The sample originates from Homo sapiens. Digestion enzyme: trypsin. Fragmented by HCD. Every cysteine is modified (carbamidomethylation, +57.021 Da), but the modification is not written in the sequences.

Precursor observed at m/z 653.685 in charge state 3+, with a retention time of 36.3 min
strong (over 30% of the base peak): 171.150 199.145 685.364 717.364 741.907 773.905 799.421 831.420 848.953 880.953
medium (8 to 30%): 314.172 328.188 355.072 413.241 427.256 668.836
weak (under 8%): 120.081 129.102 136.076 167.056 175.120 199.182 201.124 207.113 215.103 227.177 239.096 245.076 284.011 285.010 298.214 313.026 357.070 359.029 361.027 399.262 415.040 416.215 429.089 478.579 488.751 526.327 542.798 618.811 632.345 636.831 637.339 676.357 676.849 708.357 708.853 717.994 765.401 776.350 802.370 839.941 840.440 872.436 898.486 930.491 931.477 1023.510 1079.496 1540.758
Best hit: VVVDLPTSASSSM[Oxidation]PLQRR (fairly high)
Modifications: oxidation on M13
Calculated monoisotopic mass: 1958.0255 Da
Share of listed intensity explained: 84%
Backbone bonds with an ion: 7 of 17
Order not shown by the fragments: T7-R17
Annotated peaks: [(175.120, "y1+"), (668.836, "y12++"), (717.364, "y13++"), (773.905, "y14++"), (831.420, "y15++"), (880.953, "y16++"), (930.491, "y17++"), (199.145, "b2+"), (298.214, "b3+"), (413.241, "b4+"), (526.327, "b5+"), (799.421, "y6-NH3+"), (685.364, "y13-CH4SO++"), (708.357, "y13-H2O++"), (708.853, "y13-NH3++"), (741.907, "y14-CH4SO++"), (848.953, "y16-CH4SO++"), (872.436, "y16-NH3++"), (898.486, "y17-CH4SO++"), (171.150, "a2+"), (215.103, "internal VD"), (314.172, "internal VVD"), (328.188, "internal VDL"), (427.256, "internal VVDL")]